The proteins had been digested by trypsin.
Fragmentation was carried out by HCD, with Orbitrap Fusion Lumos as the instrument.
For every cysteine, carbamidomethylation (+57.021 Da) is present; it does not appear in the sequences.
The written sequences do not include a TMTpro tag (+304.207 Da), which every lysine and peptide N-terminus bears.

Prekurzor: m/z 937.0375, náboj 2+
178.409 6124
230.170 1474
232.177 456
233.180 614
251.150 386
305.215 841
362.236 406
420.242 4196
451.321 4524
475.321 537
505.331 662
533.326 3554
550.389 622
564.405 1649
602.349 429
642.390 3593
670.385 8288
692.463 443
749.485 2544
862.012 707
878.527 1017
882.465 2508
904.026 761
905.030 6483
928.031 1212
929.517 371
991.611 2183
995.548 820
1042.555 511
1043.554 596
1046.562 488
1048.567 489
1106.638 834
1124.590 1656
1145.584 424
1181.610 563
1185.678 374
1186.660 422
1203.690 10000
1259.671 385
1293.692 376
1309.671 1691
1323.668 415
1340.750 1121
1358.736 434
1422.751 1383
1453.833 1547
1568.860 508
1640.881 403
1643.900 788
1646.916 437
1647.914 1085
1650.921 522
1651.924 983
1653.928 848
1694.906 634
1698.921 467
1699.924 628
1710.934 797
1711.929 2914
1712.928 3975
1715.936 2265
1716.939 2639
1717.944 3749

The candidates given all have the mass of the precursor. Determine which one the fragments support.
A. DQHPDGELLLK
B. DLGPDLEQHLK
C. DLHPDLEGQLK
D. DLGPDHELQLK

Option C. b and y ion matches: 6 for A, 9 for B, 20 for C and 11 for D.

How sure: 0.99
Peak annotations: int LH (251.150) | whole tag (305.215) | b1 (420.242) | y1 (451.321) | a2 (505.331) | b2 (533.326) | y2 (564.405) | y8(2+) (602.349) | a3 (642.390) | b3 (670.385) | y3 (692.463) | y4 (749.485) | y5 (878.527) | b5 (882.465) | p-18(2+) (928.031) | y6 (991.611) | b6 (995.548) | y7 (1106.638) | b7 (1124.590) | b8 (1181.610) | y8-18 (1185.678) | y8-17 (1186.660) | y8 (1203.690) | b9 (1309.671) | y9 (1340.750) | b10 (1422.751) | y10 (1453.833)